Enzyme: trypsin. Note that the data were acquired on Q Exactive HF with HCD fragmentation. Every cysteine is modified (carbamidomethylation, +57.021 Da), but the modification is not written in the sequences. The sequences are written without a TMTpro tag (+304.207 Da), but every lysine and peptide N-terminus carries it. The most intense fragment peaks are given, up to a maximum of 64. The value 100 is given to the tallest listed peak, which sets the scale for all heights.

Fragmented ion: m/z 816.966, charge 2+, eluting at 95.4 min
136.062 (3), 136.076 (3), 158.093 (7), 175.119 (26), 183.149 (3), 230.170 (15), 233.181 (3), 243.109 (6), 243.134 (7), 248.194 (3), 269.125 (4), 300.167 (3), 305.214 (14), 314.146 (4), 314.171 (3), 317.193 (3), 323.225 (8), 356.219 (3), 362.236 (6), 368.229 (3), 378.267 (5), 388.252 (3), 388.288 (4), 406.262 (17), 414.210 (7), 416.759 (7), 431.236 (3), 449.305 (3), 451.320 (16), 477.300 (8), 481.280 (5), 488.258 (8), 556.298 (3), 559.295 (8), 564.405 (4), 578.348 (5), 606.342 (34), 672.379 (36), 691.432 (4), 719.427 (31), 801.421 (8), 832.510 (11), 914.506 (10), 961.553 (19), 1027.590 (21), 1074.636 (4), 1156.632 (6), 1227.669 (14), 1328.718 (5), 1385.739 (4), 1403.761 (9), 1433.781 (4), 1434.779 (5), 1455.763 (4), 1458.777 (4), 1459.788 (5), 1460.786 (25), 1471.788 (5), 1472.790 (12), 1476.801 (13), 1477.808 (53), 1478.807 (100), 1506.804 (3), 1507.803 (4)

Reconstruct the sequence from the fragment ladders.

The neutral mass calculated from the precursor m/z 816.966 and charge 2+ is 1631.917 Da.

The y series is read from the C-terminus and starts from water plus a proton (19.018):
y1 175.119: +156.101 = R
y3 317.193: +142.074 = a mass that would fit A + A
y4 431.236: +114.043 = N
y5 488.258: +57.022 = G
y6 559.295: +71.037 = A
y7 672.379: +113.084 = L/I
y8 801.421: +129.042 = E
y9 914.506: +113.085 = L/I
y10 1027.590: +113.084 = L/I
y11 1156.632: +129.042 = E
y12 1227.669: +71.037 = A
Subtract the last y ion from the whole peptide (MH+): 405.26 = T with the terminal +304.21

b ladder, read from the N-terminal end, beginning with a proton (1.007):
b1 406.262: +405.255 = T with the terminal +304.21
b2 477.300: +71.038 = A
b3 606.342: +129.042 = E
b4 719.427: +113.085 = L/I
b5 832.510: +113.083 = L/I
b6 961.553: +129.043 = E
b7 1074.636: +113.083 = L/I

So far the sequence reads TAELLELAGN[142.074]R, with masses in place of the unread parts. Any L could be I.

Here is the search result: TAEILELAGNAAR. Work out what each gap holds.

The gap of 142.074 is AA, calculated 142.074.
Total: 1631.917 Da calculated, 1631.917 Da from the precursor.

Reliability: high
Peak identities:
- 672.379: y7
- 606.342: b3
- 719.427: b4
- 175.119: y1
- 1027.590: y10
- 961.553: b6
- 406.262: b1
- 1227.669: y12
- 305.214: tag ion
- 832.510: b5
- 914.506: y9
- 801.421: y8
- 559.295: y6
- 488.258: y5
- 477.300: b2
- 158.093: y1-NH3
- 414.210: y4-NH3
- 243.134: EI internal
- 243.109: AGN internal
- 1156.632: y11
- 578.348: a3
- 378.267: a1
- 314.146: AGNA internal
- 1074.636: b7
- 691.432: a4
- 300.167: y3-NH3
- 356.219: EIL internal
- 431.236: y4
- 314.171: AEI internal
- 317.193: y3
- 449.305: a2